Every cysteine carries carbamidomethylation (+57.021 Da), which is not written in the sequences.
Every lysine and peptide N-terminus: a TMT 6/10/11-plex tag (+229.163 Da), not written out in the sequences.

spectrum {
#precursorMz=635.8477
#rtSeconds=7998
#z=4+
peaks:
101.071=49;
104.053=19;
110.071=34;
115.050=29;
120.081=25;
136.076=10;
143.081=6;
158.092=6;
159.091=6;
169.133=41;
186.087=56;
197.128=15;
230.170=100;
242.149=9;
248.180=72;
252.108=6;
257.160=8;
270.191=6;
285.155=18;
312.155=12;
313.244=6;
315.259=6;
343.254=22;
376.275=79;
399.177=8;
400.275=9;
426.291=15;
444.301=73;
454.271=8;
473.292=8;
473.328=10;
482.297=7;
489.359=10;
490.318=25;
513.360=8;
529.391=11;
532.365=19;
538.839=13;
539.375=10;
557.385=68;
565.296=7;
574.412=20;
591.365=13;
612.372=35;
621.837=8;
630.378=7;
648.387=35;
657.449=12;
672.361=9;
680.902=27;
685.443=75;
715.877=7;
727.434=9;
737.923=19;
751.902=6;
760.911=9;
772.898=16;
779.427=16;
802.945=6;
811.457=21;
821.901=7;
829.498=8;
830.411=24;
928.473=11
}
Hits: no reliable match
Neutral mass: 2539.362 Da

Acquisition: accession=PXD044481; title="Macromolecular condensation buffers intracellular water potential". The sample material stems from Mus musculus. Protein cleavage by trypsin. Acquisition: HCD on Q Exactive.